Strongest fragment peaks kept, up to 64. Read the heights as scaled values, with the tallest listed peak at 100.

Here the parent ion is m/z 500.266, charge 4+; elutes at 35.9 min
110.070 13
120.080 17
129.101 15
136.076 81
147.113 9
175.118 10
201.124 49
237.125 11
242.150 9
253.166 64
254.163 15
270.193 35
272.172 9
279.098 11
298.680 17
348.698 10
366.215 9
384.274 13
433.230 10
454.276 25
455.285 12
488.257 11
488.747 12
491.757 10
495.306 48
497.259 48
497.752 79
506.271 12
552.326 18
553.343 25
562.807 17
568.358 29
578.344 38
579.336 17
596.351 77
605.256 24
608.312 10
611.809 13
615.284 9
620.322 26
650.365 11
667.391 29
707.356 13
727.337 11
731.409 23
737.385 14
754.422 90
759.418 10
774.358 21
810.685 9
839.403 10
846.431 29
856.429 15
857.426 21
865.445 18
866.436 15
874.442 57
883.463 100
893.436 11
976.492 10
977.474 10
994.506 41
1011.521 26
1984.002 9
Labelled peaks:
m/z 110.070: imm(H)
m/z 129.101: y1-H2O+
m/z 136.076: imm(Y)
m/z 147.113: y1+
m/z 175.118: b3-H2O++
m/z 242.150: int(LQ)
m/z 253.166: b2-NH3+
m/z 254.163: int(RP)
m/z 270.193: b2+
m/z 279.098: int(YD)
m/z 298.680: b5++
m/z 433.230: y7-H2O++
m/z 454.276: y3+
m/z 495.306: b4+
m/z 497.259: y8-H2O++
m/z 497.752: y8-NH3++
m/z 506.271: y8++
m/z 553.343: y4+
m/z 562.807: y9++
m/z 568.358: a5+
m/z 578.344: b5-H2O+
m/z 596.351: b5+
m/z 605.256: int(PQTYD)
m/z 611.809: y10-NH3++
m/z 620.322: y10++
m/z 650.365: y5-NH3+
m/z 667.391: y5+
m/z 754.422: y6+
m/z 759.418: b6+
m/z 856.429: b7-H2O+
m/z 865.445: y7-H2O+
m/z 866.436: y7-NH3+
m/z 874.442: b7+
m/z 883.463: y7+
m/z 994.506: y8-NH3+
m/z 1011.521: y8+
Interpretation: LRPQTYDLQESNVH(cam)LK (moderate, 75%)
Observed mass: 1997.035 Da

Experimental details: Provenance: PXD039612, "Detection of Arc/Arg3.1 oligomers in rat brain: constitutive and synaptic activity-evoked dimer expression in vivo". The specimen is from Rattus norvegicus. The digesting enzyme was trypsin. Instrument = Orbitrap Exploris 480; fragmentation = HCD.